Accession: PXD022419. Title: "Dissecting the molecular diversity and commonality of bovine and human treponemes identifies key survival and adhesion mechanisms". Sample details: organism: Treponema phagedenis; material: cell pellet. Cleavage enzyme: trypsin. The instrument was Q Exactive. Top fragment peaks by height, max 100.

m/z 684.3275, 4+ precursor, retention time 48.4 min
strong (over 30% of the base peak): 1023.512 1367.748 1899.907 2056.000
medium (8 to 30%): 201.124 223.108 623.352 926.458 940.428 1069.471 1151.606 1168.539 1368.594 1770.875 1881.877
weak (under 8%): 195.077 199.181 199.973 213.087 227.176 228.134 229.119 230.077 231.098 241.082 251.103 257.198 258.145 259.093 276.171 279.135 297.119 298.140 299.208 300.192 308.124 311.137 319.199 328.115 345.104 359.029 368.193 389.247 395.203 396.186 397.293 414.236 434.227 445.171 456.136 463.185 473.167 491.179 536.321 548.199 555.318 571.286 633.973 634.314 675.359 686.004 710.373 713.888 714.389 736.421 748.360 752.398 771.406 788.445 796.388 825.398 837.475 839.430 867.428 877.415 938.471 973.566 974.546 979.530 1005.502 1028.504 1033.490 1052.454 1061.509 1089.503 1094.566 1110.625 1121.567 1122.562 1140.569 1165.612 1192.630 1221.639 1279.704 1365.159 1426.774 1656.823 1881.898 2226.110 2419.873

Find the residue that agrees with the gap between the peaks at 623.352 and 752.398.
They sit 129.046 apart, and that matches glutamate (E) (residue mass 129.043).

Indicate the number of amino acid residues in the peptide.
A total of 24 residues.

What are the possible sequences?
EESYGLGVENDDFKKPSSESFITR
Certainty: very high

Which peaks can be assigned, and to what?
ion	m/z
y2	276.171
y3	389.247
y4	536.321
y5	623.352
y6	752.398
y7	839.430
y8	926.458
y9	1023.512
y10	1151.606
y11	1279.704
y12	1426.774
y12^2	713.888
y13^2	771.406
y14	1656.823
y15	1770.875
y16	1899.907
y16^3	633.973
y18	2056.000
y18^2	1028.504
y18^3	686.004
y20	2226.110
b2	259.093
y9-18	1005.502
y16-18	1881.898
b2-18	241.082
b3-18	328.115
b4-18	491.179
b5-18	548.199
a2	231.098
internal-SY-28	223.108
internal-GLG	228.134
internal-VE	229.119
internal-ND	230.077
internal-SY	251.103
internal-KK	257.198
internal-SYG	308.124
internal-NDD	345.104
Likely also present: SLVEDDYLDTAK/2 at m/z 684.83, with b2 201.124, b3 300.192, y3 319.199, y4 434.227, y6 710.373, y7 825.398, y8 940.428, y9 1069.471, y10 1168.539